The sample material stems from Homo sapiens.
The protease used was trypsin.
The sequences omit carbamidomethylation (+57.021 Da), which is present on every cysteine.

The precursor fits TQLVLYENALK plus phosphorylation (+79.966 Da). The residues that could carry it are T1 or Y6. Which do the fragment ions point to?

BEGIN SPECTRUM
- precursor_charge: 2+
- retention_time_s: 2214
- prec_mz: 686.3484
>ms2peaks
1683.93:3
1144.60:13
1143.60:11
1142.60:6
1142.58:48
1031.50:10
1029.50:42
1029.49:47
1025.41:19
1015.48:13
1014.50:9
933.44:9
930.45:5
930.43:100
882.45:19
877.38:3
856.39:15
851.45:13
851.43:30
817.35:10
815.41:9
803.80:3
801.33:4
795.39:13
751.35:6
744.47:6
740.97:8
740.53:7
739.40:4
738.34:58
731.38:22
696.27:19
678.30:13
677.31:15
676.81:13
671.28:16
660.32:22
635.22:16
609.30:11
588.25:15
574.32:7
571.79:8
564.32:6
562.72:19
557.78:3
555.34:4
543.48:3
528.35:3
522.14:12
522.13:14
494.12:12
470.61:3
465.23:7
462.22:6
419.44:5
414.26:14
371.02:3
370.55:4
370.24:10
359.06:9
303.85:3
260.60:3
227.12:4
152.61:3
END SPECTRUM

Y6 carries the modification: TQLVLY(+79.97)ENALK. Supporting ion data: y7 at 930.43, y8 at 1029.50 and y9 at 1142.58. Fit: Y6, not T1.

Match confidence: very high
Peaks accounted for: [(574.32, "y5"), (817.35, "y6"), (930.43, "y7"), (1029.50, "y8"), (1142.58, "y9"), (571.79, "y9++"), (555.34, "b5")]